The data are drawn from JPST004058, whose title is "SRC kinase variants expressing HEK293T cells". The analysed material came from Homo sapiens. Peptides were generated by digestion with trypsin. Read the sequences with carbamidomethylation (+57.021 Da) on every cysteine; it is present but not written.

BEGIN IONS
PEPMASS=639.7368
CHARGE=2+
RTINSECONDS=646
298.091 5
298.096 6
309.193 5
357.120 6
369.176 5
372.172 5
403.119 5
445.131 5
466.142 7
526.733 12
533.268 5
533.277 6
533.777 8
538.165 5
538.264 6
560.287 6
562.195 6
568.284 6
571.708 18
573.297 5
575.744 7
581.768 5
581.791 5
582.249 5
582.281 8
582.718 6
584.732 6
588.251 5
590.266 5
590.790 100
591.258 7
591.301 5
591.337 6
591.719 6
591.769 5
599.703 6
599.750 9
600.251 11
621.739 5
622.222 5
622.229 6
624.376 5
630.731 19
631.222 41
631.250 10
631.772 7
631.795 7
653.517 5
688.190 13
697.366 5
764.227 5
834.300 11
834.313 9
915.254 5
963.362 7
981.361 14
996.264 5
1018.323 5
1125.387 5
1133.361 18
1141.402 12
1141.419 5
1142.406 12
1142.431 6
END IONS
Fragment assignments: 298.096 -> b2, 562.195 -> y8-H2O++, 630.731 -> precursor-H2O++, 631.222 -> precursor-NH3++, 688.190 -> b4, 834.300 -> y6, 963.362 -> y7-H2O, 981.361 -> y7, 1141.402 -> y8, 1142.406 -> y8 M+1
Match: HCFY[+79.9663]QNSDK (confidence 0.99)
Mods: phosphorylation on Y4
Molecular formula: C51H72N15O20PS
Cleavages seen: 4 of 8
Protein's organism: Homo sapiens
Neutral mass: 1277.459 Da
Order not shown by the fragments: Q5-K9